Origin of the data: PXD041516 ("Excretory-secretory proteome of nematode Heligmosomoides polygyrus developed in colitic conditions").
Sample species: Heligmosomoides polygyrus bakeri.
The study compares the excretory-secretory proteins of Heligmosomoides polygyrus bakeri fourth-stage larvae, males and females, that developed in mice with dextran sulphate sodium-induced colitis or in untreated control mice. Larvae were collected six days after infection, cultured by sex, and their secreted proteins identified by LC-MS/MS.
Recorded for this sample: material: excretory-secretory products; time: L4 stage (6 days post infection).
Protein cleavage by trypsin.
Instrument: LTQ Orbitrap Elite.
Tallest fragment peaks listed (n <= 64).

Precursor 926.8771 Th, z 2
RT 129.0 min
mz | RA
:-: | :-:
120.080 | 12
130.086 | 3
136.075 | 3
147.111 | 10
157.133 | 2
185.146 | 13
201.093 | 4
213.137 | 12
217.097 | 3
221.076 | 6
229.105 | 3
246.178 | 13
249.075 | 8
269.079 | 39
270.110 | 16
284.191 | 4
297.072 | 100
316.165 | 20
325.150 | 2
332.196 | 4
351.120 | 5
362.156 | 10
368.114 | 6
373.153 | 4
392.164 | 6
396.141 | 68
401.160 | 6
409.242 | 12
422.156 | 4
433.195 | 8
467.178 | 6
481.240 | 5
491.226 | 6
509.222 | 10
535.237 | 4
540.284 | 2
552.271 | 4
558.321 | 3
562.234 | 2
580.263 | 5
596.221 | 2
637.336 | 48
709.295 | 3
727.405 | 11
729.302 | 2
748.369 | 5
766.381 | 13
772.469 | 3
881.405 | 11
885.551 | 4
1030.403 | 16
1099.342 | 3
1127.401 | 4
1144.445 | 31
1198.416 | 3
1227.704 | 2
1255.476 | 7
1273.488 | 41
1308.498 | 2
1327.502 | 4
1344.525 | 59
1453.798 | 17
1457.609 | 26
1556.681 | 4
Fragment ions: 147.111 [y1 +K], 246.178 [y2 +V], 409.242 [y3 +Y], 540.284 [y4 +M], 637.336 [y5 +P], 766.381 [y6 +E], 881.405 [y7 +D], 1030.403 [y8 +C[Methylthio]], 1144.445 [y9 +N], 1273.488 [y10 +E], 1344.525 [y11 +A], 1457.609 [y12 +L], 729.302 [y12^2+], 1556.681 [y13 +V], 297.072 [b2 +FC[Methylthio]], 396.141 [b3 +V], 509.222 [b4 +L], 580.263 [b5 +A], 130.086 [y1-NH3], 748.369 [y6-H2O], 1255.476 [y10-H2O], 1327.502 [y11-NH3], 269.079 [a2], 362.156 [C[Methylthio]VL internal], 392.164 [PMY internal], 433.195 [C[Methylthio]VLA internal], 120.080 [imm. F], 136.075 [imm. Y]
Candidate: FC[Methylthio]VLAENC[Methylthio]DEPMYVK - 99%
PTMs: methylthio (MMTS) blocking on C2 and methylthio (MMTS) blocking on C8 | Calculated mass: 1851.7374 Da | Error: +1.2 ppm | Explained intensity: 74% | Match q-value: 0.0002 | Organism: Heligmosomoides polygyrus | Measured neutral mass: 1851.740 Da | Specificity: one end was not made by the enzyme